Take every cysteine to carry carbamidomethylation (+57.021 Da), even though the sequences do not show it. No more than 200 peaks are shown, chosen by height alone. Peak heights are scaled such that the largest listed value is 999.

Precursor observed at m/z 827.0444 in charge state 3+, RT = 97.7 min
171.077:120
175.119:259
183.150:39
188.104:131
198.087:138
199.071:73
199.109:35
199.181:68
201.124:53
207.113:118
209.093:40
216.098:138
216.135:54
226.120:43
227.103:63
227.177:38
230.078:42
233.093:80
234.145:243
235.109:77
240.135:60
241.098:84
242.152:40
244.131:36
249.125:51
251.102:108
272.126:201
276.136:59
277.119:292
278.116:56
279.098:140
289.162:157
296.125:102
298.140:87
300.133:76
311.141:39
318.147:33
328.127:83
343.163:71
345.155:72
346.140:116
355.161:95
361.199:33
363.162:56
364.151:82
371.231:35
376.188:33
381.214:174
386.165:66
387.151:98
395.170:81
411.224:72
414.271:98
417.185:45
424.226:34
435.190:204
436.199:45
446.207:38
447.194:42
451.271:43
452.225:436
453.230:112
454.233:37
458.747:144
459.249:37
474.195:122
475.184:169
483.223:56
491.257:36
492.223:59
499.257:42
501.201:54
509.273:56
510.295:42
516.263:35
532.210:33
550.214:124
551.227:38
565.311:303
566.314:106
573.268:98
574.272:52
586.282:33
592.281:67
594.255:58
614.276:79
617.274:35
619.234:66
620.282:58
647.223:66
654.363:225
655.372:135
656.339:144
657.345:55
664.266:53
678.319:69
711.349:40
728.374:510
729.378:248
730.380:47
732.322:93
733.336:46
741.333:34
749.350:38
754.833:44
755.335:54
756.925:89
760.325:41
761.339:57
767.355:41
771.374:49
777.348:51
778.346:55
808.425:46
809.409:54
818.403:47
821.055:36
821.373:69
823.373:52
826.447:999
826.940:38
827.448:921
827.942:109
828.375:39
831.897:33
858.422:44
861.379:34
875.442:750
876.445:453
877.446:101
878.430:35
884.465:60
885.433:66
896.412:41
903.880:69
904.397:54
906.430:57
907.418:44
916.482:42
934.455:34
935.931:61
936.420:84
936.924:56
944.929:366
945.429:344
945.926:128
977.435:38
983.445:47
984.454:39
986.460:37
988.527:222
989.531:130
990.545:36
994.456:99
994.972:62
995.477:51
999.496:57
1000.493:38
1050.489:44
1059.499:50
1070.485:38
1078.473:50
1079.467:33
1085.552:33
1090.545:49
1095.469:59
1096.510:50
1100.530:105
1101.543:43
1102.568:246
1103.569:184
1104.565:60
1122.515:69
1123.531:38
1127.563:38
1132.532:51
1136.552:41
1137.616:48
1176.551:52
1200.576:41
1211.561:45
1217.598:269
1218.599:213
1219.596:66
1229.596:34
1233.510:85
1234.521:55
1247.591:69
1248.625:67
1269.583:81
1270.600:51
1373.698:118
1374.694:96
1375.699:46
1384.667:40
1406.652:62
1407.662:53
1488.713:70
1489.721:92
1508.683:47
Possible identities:
1) QSFEVPEQQHFTDLDFQFSK and a sodium ion in place of a proton (+21.982 Da), position not fixed by the fragments	90%
From protein: Egg-specific protein (693022, Q17219)
Protein positions: 522-541
Observed mass: 2478.111 Da
Assigned peaks:
m/z 944.93: y_15^2
m/z 945.43: y_15^2 iso1
m/z 234.15: y_2
m/z 381.21: y_3
m/z 475.18: b_4-NH3
m/z 656.34: y_5
m/z 216.10: b_2
m/z 198.09: b_2-H2O
m/z 188.10: a_2
m/z 945.93: y_15^2 iso2
m/z 474.20: b_4-H2O
m/z 346.14: b_3-NH3
m/z 1100.53: y_9
m/z 994.46: y_16^2
m/z 573.27: b_5-H2O
m/z 732.32: b_12-NH3^2
m/z 936.42: y_15-NH3^2
m/z 364.15: internal SFE
m/z 199.07: b_2-NH3
m/z 345.16: b_3-H2O
m/z 821.37: prec-NH3^3
m/z 1247.59: y_10
m/z 903.88: b_15-NH3^2
m/z 935.93: y_15-H2O^2
m/z 884.47: y_7
m/z 1095.47: b_9
m/z 999.50: y_8
m/z 363.16: b_3
m/z 936.92: y_15-NH3^2 iso1
m/z 509.27: y_4
m/z 657.35: y_5 iso1
m/z 216.14: y_2-H2O
m/z 574.27: b_5-H2O iso1
m/z 1132.53: y_18^2
m/z 771.37: y_6
m/z 1050.49: y_17-NH3^2
m/z 1101.54: y_9 iso1
m/z 896.41: y_14^2
m/z 1384.67: y_11
m/z 977.44: b_16-NH3^2
m/z 1000.49: y_8 iso1
m/z 491.26: y_4-H2O
m/z 821.06: prec-H2O^3
m/z 1229.60: y_10-H2O
m/z 376.19: internal FEV

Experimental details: Taxon: Bombyx mori. Conditions of this sample: material: whole animal; time: egg, freshly laid (white); stage: egg. Digested with trypsin. Mass spectrometer: Orbitrap Exploris 480. Fragmentation method: HCD.